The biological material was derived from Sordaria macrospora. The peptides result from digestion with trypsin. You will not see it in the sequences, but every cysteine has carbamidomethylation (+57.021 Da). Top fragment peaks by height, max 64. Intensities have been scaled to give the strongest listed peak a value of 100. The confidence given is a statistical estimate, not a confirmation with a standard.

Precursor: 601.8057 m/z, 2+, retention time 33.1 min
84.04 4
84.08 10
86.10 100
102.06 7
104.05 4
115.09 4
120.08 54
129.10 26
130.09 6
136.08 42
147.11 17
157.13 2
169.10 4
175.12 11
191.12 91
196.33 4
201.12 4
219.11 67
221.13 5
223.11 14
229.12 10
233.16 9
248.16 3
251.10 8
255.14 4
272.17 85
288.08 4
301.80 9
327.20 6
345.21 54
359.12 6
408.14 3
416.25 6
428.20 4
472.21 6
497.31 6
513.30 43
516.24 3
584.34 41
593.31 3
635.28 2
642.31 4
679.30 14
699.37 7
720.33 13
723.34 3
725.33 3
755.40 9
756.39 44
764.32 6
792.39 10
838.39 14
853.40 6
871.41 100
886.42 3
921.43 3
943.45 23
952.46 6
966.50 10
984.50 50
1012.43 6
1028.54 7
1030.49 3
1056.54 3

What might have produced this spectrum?
AFIDGDAPAPTK
Assignment confidence: near certain, 99%
Other possibilities: none close

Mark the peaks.
* 147.11 = y1
* 248.16 = y2
* 345.21 = y3
* 416.25 = y4
* 513.30 = y5
* 584.34 = y6
* 699.37 = y7
* 756.39 = y8
* 871.41 = y9
* 984.50 = y10
* 219.11 = b2
* 129.10 = y1-18
* 130.09 = y1-17
* 327.20 = y3-18
* 966.50 = y10-18
* 191.12 = a2
* 169.10 = internal AP
* 201.12 = internal ID-28
* 229.12 = internal ID
* 288.08 = internal DGD
* 359.12 = internal DGDA
* 84.08 = imm K-17
* 86.10 = imm L/I
* 120.08 = imm F

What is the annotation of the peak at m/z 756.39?
The annotation at m/z 756.39 is y8, which stands for the last 8 residues (GDAPAPTK), charge 1+.

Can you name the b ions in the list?
b2.

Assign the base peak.
What appears at m/z 86.10 is imm L/I, namely the immonium ion of leucine or isoleucine.

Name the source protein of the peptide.
Amine oxidase (SMACR_05665, A0A8S8ZLH3), residues 159 to 170.